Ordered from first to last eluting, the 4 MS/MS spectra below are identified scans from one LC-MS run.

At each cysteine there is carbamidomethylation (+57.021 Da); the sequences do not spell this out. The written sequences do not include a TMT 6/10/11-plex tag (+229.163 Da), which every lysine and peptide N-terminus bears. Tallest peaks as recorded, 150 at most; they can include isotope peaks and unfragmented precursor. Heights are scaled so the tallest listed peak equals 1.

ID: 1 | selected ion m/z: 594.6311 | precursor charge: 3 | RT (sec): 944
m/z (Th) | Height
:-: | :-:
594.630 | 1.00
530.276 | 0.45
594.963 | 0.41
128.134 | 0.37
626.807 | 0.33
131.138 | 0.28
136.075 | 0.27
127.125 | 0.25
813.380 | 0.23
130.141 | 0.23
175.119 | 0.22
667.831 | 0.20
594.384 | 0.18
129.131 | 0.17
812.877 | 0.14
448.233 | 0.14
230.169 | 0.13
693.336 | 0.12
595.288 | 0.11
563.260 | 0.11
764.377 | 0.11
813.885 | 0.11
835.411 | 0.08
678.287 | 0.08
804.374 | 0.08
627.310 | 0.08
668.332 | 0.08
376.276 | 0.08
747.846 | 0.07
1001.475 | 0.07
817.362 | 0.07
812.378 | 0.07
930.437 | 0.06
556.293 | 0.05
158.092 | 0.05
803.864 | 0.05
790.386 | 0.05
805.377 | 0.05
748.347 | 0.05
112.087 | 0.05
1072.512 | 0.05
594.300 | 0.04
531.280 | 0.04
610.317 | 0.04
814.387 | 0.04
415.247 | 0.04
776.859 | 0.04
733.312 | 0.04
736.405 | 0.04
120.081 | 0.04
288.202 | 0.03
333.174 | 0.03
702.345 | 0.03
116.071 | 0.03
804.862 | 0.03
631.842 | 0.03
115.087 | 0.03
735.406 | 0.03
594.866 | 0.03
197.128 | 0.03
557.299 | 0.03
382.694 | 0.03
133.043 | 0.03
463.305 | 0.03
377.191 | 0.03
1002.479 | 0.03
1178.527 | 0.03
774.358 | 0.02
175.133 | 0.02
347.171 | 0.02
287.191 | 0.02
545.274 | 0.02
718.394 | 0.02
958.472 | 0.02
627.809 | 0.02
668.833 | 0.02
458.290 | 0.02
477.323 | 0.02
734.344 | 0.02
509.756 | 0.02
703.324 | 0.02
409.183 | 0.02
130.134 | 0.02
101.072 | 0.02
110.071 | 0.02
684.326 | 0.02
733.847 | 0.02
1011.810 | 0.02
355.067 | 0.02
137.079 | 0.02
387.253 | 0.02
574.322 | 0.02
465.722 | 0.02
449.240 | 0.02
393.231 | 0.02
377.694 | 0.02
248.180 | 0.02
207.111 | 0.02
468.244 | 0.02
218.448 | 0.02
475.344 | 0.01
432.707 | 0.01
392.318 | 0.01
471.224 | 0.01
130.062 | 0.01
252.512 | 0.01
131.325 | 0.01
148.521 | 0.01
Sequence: GQDYAALRDDCLR
How sure: 99%
Labelled peaks:
175.119	y1
288.202	y2
448.233	y3
563.260	y4
678.287	y5
509.756	y8(2+)
545.274	y9(2+)
626.807	y10(2+)
684.326	y11(2+)
287.191	b1
415.247	b2
530.276	b3
693.336	b4
764.377	b5
835.411	b6
610.317	b9(2+)
667.831	b10(2+)
747.846	b11(2+)
158.092	y1-NH3
817.362	y6-NH3
409.183	y6-NH3(2+)
930.437	y7-NH3
465.722	y7-NH3(2+)
1001.475	y8-NH3
1072.512	y9-NH3
387.253	a2
594.630	prec(3+)
101.072	Imm-Q
112.087	Imm-R-NH3
133.043	Imm-C(cam)
136.075	Imm-Y
230.169	tag ion
127.125	reporter
128.134	reporter
129.131	reporter
130.134	reporter
130.141	reporter
131.138	reporter
137.079	Imm-Y isotope
449.240	y3 isotope
531.280	b3 isotope
594.963	prec(3+) isotope
627.310	y10(2+) isotope
627.809	y10(2+) 2nd isotope
668.332	b10(2+) isotope
668.833	b10(2+) 2nd isotope
748.347	b11(2+) isotope
1002.479	y8-NH3 isotope

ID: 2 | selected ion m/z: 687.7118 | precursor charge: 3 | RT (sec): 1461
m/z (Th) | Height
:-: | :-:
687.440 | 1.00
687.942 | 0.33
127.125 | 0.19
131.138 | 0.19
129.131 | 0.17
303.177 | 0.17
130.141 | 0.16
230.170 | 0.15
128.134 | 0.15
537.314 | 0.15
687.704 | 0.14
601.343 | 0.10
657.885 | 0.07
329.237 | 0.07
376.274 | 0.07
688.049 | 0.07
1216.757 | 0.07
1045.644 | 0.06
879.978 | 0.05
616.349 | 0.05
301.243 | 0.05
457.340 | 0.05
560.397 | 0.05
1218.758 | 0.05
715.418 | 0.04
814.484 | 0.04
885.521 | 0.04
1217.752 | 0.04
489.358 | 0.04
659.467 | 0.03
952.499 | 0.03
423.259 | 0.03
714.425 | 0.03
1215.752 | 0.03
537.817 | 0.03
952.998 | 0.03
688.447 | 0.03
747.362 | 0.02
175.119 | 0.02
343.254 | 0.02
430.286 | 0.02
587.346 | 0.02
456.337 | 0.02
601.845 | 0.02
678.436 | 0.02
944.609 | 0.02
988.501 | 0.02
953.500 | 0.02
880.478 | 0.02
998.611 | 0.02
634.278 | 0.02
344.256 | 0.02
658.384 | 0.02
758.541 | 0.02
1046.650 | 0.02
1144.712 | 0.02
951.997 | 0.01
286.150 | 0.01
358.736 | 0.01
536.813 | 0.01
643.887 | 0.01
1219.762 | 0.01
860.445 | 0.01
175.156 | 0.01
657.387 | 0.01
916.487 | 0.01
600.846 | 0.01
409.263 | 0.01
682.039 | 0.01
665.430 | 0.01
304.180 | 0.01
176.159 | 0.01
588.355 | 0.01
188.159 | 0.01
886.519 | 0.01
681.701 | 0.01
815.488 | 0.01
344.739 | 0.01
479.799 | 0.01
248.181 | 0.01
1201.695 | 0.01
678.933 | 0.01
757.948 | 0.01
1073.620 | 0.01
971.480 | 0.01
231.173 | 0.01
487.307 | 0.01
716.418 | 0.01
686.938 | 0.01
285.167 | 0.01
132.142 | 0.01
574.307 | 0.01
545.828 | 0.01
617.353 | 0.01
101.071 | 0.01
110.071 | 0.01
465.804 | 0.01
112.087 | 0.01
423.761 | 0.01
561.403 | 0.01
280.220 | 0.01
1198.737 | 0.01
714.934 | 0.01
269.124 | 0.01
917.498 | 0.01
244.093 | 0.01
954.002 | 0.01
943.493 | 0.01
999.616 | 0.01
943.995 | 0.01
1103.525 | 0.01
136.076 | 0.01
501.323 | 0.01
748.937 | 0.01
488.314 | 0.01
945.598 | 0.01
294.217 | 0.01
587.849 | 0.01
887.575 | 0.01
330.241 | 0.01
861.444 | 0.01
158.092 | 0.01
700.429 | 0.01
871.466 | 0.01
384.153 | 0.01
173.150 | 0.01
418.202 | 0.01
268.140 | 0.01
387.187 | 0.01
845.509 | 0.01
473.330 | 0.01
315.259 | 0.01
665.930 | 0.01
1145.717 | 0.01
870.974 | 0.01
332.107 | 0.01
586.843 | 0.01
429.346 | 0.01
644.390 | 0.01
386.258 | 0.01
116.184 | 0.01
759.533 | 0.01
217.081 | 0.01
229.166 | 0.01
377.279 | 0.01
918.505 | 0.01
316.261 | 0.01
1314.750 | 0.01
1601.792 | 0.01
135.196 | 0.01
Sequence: KEELDQLLSEDQR
How sure: 99%
Labelled peaks:
175.119	y1
303.177	y2
418.202	y3
634.278	y5
747.362	y6
860.445	y7
988.501	y8
1103.525	y9
294.217	b1(2+)
358.736	b2(2+)
845.509	b3
423.259	b3(2+)
479.799	b4(2+)
1073.620	b5
537.314	b5(2+)
601.343	b6(2+)
657.885	b7(2+)
714.425	b8(2+)
757.948	b9(2+)
879.978	b11(2+)
158.092	y1-NH3
285.167	y2-H2O
286.150	y2-NH3
971.480	y8-NH3
748.937	b9-H2O(2+)
870.974	b11-H2O(2+)
681.701	prec-H2O(3+)
332.107	int(SED)
101.071	Imm-Q
112.087	Imm-R-NH3
230.170	tag ion
127.125	reporter
128.134	reporter
129.131	reporter
130.141	reporter
131.138	reporter
132.142	reporter isotope
231.173	tag ion isotope
304.180	y2 isotope
423.761	b3(2+) isotope
537.817	b5(2+) isotope
601.845	b6(2+) isotope
658.384	b7(2+) isotope
682.039	prec-H2O(3+) isotope
861.444	y7 isotope
880.478	b11(2+) isotope
Probable co-eluting peptide: VTGEVVALK (2+), giving y1 376.274, b2 430.286, b3 487.307, y2 489.358, y3 560.397, b4 616.349, y4 659.467, b5 715.418, b6 814.484, b7 885.521, y6 887.575, b8 998.611, y8 1045.644

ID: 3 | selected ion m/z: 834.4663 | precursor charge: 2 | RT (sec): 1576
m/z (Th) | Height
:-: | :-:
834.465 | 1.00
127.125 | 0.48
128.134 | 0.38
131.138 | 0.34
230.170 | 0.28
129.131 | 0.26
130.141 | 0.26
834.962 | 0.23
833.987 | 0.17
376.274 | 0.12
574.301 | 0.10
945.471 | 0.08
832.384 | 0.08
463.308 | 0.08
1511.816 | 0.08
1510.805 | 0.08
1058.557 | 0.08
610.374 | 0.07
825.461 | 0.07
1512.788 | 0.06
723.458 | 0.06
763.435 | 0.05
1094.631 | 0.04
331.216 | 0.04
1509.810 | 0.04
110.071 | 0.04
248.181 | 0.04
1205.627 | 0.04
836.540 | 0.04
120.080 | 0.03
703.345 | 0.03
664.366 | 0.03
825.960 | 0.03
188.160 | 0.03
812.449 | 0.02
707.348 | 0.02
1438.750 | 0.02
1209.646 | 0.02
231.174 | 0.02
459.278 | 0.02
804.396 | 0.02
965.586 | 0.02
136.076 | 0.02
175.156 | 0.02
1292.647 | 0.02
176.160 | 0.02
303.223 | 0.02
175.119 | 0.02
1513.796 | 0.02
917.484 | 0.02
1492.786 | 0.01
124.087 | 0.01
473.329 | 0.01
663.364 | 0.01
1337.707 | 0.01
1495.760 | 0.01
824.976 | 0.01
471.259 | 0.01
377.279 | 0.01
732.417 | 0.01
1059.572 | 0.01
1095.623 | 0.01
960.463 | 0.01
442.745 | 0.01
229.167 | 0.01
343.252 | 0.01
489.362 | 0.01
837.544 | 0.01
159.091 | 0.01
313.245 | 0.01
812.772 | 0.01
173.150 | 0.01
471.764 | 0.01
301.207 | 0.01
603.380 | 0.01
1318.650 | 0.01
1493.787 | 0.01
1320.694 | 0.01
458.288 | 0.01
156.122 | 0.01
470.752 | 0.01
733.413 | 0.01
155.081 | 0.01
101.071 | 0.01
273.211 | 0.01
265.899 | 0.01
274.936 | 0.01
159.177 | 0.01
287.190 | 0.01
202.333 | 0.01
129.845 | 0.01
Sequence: TQDEELLFSK
How sure: 99%
Labelled peaks:
376.274	y1
463.308	y2
610.374	y3
723.458	y4
836.540	y5
965.586	y6
1094.631	y7
1209.646	y8
1337.707	y9
331.216	b1
459.278	b2
574.301	b3
703.345	b4
832.384	b5
945.471	b6
1058.557	b7
1205.627	b8
1292.647	b9
1320.694	y9-NH3
303.223	a1
804.396	a5
825.461	prec-H2O(2+)
834.465	prec(2+)
101.071	Imm-Q
120.080	Imm-F
230.170	tag ion
127.125	reporter
128.134	reporter
129.131	reporter
130.141	reporter
131.138	reporter
231.174	tag ion isotope
377.279	y1 isotope
825.960	prec-H2O(2+) isotope
834.962	prec(2+) isotope
837.544	y5 isotope

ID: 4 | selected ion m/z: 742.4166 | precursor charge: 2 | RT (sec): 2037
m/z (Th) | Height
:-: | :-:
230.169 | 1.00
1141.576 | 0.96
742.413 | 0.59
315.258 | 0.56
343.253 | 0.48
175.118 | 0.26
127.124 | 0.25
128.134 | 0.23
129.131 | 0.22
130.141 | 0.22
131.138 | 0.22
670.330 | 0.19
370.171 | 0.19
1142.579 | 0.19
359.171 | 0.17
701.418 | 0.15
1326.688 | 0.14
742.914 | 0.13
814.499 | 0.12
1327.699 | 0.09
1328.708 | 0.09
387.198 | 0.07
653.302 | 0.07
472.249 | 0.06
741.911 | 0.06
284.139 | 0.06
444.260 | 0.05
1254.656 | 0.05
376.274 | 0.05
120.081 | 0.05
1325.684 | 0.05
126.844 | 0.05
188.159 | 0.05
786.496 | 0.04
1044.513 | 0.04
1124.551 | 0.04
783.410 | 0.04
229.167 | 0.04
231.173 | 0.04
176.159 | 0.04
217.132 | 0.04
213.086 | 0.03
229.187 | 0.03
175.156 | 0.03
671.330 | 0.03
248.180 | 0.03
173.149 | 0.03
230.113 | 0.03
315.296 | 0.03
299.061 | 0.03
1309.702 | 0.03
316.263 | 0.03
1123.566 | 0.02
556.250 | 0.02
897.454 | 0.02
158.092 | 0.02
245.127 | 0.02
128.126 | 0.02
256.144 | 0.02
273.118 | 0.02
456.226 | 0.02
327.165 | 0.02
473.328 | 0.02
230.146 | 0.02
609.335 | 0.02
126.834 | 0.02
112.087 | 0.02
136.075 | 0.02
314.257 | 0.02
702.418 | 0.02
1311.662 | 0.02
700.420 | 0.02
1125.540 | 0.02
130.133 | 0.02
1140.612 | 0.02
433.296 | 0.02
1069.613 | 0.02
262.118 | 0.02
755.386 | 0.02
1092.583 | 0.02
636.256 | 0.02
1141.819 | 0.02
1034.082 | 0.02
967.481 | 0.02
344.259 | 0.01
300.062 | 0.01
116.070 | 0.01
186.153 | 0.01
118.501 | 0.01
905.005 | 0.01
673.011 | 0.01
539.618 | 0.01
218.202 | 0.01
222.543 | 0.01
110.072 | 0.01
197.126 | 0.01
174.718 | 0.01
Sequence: IPFNIPWPDR
How sure: 99%
Labelled peaks:
175.118	y1
387.198	y3
670.330	y5
783.410	y6
897.454	y7
1044.513	y8
1141.576	y9
343.253	b1
701.418	b4
814.499	b5
1309.702	b9
158.092	y1-NH3
273.118	y2-NH3
370.171	y3-NH3
556.250	y4-NH3
653.302	y5-NH3
1123.566	y9-H2O
1124.551	y9-NH3
315.258	a1
742.413	prec(2+)
213.086	int(PD)
217.132	int(PF-CO)
245.127	int(PF)
256.144	int(PW-CO)
262.118	int(FN)
284.139	int(PW)
359.171	int(PFN)
755.386	int(PFNIPW)
112.087	Imm-R-NH3
120.081	Imm-F
230.169	tag ion
127.124	reporter
128.126	reporter
128.134	reporter
129.131	reporter
130.133	reporter
130.141	reporter
131.138	reporter
231.173	tag ion isotope
316.263	a1 isotope
344.259	b1 isotope
671.330	y5 isotope
702.418	b4 isotope
742.914	prec(2+) isotope
1142.579	y9 isotope

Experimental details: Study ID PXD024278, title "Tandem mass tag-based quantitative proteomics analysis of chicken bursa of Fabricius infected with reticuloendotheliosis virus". This sample is of Gallus gallus origin. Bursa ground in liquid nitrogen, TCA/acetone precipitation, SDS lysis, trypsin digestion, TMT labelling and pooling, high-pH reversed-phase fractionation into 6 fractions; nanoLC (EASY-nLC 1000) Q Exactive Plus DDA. Sample conditions: strain: specific-pathogen-free chicken; material: bursa of Fabricius; fraction: 5. The protease here was trypsin. MS/MS on Q Exactive Plus, fragmentation by HCD.